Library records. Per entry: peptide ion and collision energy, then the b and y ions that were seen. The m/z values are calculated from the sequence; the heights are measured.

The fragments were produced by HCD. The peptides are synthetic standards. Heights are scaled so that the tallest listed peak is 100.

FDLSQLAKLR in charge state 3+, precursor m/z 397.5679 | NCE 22
522.314 / 100 y9^2+
464.801 / 94 y8^2+
408.259 / 32 y7^2+
263.103 / 18 b2
487.335 / 8 y4
600.419 / 6 y5
364.742 / 4 y6^2+
416.298 / 3 y3
728.478 / 3 y6
815.510 / 3 y7
288.203 / 2 y2
175.119 / 1 y1

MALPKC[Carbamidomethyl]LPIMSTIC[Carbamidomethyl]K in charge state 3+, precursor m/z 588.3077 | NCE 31
739.348 / 100 y6
203.085 / 78 b2
608.307 / 70 y5
724.377 / 61 y12^2+
307.143 / 52 y2
814.431 / 44 b7
949.485 / 39 y8
316.169 / 25 b3
147.113 / 22 y1
475.246 / 22 y8^2+
852.432 / 22 y7
521.275 / 19 y4
456.246 / 18 b8^2+
420.228 / 16 y3
701.347 / 15 b6
816.438 / 13 y14^2+
1024.568 / 13 b9
407.719 / 12 b7^2+
780.919 / 12 y13^2+
1222.599 / 9 y10
675.851 / 6 y11^2+
1062.569 / 5 y9
351.177 / 4 b6^2+
370.177 / 4 y6^2+
541.317 / 3 b5
413.222 / 2 b4

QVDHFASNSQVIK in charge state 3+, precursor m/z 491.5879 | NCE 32
147.113 / 100 y1
775.431 / 92 y7
574.356 / 73 y5
260.197 / 64 y2
688.399 / 58 y6
846.468 / 57 y8
359.265 / 38 y3
480.220 / 24 b4
487.324 / 22 y4
993.536 / 22 y9
493.720 / 16 b9^2+
623.315 / 14 y11^2+
228.134 / 12 b2
565.801 / 12 y10^2+
314.148 / 11 b5^2+
986.433 / 9 b9
287.682 / 5 y5^2+
698.326 / 5 b6
627.289 / 4 b5
672.849 / 4 y12^2+

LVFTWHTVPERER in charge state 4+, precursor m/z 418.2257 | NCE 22
486.581 / 100 y11^3+
519.604 / 18 y12^3+
605.310 / 11 y9^2+
512.270 / 9 y8^2+
655.834 / 9 y10^2+
213.160 / 8 b2
403.876 / 7 y9^3+
437.558 / 6 y10^3+
605.816 / 6 b10^2+
443.741 / 5 y7^2+
341.849 / 2 y8^3+
729.368 / 2 y11^2+

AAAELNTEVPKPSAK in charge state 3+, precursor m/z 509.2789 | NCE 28
692.378 / 100 y13^2+
592.338 / 71 y11^2+
143.081 / 54 b2
627.382 / 46 y6
656.859 / 44 y12^2+
535.796 / 33 y10^2+
402.235 / 15 y4
726.451 / 14 y7
727.896 / 14 y14^2+
214.119 / 13 b3
855.493 / 9 y8
956.541 / 9 y9
478.774 / 8 y9^2+
1070.584 / 7 y10
343.161 / 6 b4
456.245 / 4 b5
147.113 / 3 y1
363.729 / 3 y7^2+
314.195 / 2 y6^2+
428.250 / 2 y8^2+
530.330 / 2 y5
1183.668 / 2 y11

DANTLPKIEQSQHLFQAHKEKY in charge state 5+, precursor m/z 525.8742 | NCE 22
582.314 / 100 y9^2+
525.772 / 93 y8^2+
187.071 / 41 b2
182.081 / 19 y1
525.942 / 19 b14^3+
704.373 / 19 y5
301.114 / 4 b3
402.162 / 4 b4
629.323 / 4 y15^3+

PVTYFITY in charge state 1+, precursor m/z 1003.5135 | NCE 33
298.176 / 100 b3
461.239 / 75 b4
608.308 / 75 b5
197.128 / 45 b2
721.392 / 18 b6
283.129 / 11 y2
396.213 / 7 y3